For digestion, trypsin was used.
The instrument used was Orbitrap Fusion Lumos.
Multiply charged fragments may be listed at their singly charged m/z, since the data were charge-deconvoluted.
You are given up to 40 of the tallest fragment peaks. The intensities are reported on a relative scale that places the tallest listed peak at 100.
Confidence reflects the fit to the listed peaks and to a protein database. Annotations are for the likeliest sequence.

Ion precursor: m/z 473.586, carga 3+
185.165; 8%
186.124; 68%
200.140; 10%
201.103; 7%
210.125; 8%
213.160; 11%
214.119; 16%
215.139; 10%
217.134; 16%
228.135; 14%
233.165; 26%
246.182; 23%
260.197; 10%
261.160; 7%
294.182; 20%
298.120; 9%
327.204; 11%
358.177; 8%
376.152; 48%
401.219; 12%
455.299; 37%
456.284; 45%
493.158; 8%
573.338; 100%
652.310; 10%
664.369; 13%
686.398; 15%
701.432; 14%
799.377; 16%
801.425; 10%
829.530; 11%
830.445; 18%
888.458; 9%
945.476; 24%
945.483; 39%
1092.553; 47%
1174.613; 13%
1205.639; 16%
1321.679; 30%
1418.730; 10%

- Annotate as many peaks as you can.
  294.18: y2 +FK, 664.37: y5 +LQE, 801.43: y6 +H, 401.22: y6 2+, 888.46: y7 +S, 945.48: y8 +G, 1092.55: y9 +F, 1205.64: y10 +L, 214.12: b2 +NV, 327.20: b3 +L, 186.12: a2

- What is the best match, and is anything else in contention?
  1. NVLFGSHLQEFK	99%